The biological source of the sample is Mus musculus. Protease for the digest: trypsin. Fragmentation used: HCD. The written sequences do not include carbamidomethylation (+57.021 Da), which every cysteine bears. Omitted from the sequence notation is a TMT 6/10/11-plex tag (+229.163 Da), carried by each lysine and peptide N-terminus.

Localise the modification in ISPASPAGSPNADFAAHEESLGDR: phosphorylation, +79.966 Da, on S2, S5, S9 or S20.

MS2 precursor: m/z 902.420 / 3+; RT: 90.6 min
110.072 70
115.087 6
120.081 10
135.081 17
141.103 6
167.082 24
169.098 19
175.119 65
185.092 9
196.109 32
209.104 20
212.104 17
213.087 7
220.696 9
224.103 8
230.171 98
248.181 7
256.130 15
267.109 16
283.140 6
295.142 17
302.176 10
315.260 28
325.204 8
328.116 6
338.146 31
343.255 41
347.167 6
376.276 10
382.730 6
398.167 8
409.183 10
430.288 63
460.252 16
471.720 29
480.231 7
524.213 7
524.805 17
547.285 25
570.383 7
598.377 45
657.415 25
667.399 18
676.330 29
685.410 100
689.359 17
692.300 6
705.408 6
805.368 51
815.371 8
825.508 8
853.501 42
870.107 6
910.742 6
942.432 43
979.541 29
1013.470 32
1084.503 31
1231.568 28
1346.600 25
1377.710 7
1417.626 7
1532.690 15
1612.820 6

The site of modification is S9; the peptide is ISPASPAGS[+79.9663]PNADFAAHEESLGDR. It is S9, and not S5, that fits b5 at 685.410 and b7 at 853.501. On the basis of b2 at 430.288, b4 at 598.377 and b5 at 685.410, the site that fits is S9, not S2. Modification at S9 explains y7 at 805.368, y8 at 942.432 and y9 at 1013.470; modification at S20 does not.

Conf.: firm, 99%
Fragment matches: 175.119 [y1] | 347.167 [y3] | 460.252 [y4] | 547.285 [y5] | 676.330 [y6] | 805.368 [y7] | 942.432 [y8] | 471.720 [y8^2+] | 1013.470 [y9] | 1084.503 [y10] | 1231.568 [y11] | 1346.600 [y12] | 1417.626 [y13] | 343.255 [b1] | 430.288 [b2] | 598.377 [b4] | 685.410 [b5] | 853.501 [b7] | 667.399 [b5-H2O] | 979.541 [b9-H3PO4] | 315.260 [a1] | 570.383 [a4] | 657.415 [a5] | 825.508 [a7] | 141.103 [internal-PA-CO] | 167.082 [internal-SP-H2O] | 169.098 [internal-PA] | 185.092 [internal-SP] | 209.104 [internal-AH] | 212.104 [internal-PN] | 256.130 [internal-SPA] | 267.109 [internal-HE] | 283.140 [internal-PNA] | 338.146 [internal-AHE] | 398.167 [internal-PNAD] | 409.183 [internal-AAHE] | 110.072 [imm. H] | 120.081 [imm. F] | 230.171 [tag ion]